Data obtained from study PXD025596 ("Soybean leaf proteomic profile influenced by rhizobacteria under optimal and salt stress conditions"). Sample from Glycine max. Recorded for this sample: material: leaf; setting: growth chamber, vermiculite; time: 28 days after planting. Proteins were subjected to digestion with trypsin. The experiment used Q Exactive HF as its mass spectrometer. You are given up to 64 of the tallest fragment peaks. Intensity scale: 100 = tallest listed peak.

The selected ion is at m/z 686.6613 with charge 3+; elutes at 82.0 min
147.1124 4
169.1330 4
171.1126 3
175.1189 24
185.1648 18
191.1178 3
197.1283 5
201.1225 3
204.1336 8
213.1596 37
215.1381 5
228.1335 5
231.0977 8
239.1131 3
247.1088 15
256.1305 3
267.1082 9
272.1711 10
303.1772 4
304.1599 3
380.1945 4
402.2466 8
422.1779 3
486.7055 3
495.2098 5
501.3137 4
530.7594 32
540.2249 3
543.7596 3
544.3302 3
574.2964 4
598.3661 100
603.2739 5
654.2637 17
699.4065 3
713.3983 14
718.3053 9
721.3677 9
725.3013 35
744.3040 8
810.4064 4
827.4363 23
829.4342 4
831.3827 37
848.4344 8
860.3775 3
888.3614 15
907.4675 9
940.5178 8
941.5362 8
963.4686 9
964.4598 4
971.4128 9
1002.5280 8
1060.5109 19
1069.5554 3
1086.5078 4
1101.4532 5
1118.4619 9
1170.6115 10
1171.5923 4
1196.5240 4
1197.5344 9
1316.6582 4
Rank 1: HELC[Carbamidomethyl]NAYTELNDPVVQR - 99%
Cleavages seen: 15 of 16 | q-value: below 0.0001 | Observed mass: 2056.962 Da | Order taken from the database: H1-E2
Ions assigned:
ion	m/z
int PV-28	169.1330
y1	175.1189
int PV	197.1283
int LN	228.1335
int TE	231.0977
a2	239.1131
b2	267.1082
y2	303.1772
b3	380.1945
y3	402.2466
b8^2	495.2098
y4	501.3137
b4	540.2249
y5	598.3661
b5	654.2637
y6	713.3983
b6	725.3013
y7-17	810.4064
y7	827.4363
y14-17^2	831.3827
b7	888.3614
y8	940.5178
b8-18	971.4128
y9	1069.5554
b9	1118.4619
y10	1170.6115
y11-17	1316.6582